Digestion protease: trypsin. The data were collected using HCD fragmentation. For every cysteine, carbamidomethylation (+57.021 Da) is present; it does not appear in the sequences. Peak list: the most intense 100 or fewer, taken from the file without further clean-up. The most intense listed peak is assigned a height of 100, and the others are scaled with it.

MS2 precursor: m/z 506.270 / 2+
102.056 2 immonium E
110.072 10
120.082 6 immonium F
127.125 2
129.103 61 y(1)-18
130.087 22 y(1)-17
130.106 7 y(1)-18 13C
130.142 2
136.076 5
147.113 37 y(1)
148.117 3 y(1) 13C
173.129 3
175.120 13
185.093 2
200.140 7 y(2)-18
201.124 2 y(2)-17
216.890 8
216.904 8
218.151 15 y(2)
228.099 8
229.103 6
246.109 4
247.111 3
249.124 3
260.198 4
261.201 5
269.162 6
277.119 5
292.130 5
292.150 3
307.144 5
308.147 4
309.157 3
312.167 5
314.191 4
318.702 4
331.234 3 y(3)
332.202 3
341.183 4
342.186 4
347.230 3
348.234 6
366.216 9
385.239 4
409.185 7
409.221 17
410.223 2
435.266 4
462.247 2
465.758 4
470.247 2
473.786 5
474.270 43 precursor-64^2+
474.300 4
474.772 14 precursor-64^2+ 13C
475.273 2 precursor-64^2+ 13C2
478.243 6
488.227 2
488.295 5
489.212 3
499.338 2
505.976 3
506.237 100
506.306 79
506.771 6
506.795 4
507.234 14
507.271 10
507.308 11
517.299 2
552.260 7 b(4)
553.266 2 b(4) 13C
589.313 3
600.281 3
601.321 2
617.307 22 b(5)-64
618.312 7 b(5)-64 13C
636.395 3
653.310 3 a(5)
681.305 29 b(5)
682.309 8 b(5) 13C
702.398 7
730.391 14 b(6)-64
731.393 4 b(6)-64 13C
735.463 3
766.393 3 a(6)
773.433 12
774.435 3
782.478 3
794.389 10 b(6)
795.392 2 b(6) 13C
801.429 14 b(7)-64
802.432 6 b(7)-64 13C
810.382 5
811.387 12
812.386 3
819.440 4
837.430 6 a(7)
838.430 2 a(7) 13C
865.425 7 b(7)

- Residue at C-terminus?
  That is lysine (K).

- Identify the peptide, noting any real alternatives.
  RFTM(ox)ELAK (prob. 98%)

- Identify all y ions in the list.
  y1, y2 and y3.

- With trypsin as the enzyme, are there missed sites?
  Cleavage was missed after R1, for a total of 1.